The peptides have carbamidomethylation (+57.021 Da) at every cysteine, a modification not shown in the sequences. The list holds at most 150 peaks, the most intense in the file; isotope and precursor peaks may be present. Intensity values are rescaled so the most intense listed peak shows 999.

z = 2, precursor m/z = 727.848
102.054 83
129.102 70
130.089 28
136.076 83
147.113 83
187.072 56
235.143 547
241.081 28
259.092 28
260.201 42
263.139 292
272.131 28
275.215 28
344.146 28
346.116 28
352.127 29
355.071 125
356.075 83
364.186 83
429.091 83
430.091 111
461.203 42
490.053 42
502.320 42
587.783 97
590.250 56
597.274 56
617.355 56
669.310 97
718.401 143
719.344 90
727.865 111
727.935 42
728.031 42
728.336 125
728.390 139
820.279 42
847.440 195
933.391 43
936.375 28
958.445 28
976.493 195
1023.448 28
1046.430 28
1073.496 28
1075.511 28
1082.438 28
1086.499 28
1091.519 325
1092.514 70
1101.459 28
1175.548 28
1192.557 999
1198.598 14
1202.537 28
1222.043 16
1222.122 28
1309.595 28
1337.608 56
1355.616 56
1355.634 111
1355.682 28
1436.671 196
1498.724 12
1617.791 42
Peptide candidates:
1. VYTDEETDEIIK [99%]
Mods: none
Elemental formula: C63H99N13O26
Matched intensity: 67%
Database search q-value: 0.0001
Peak identities: 1192.557: y10; 235.143: a2; 1091.519: y9; 263.139: b2; 976.493: y8; 847.440: y7; 718.401: y6; 587.783: y10-H2O++; 669.310: y11-H2O++; 719.344: precursor-NH3++; 102.054: immonium E; 136.076: immonium Y; 147.113: y1; 364.186: b3; 1092.514: y9 isotope; 129.102: y1-H2O; 1355.616: y11; 590.250: b5-H2O; 617.355: y5; 1337.608: y11-H2O; 260.201: y2; 461.203: b4-H2O; 502.320: y4; 130.089: y1-NH3; 241.081: internal EE-H2O; 259.092: internal EE; 1073.496: y9-H2O; 1082.438: b9; 1175.548: y10-NH3

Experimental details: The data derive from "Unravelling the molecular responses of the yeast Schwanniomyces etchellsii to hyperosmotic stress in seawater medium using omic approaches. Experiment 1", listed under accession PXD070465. Sample details: organism: Schwanniomyces etchellsii; strain: CECT 11406; material: yeast cells. The proteins underwent trypsin digestion. Instrument: TripleTOF 6600+.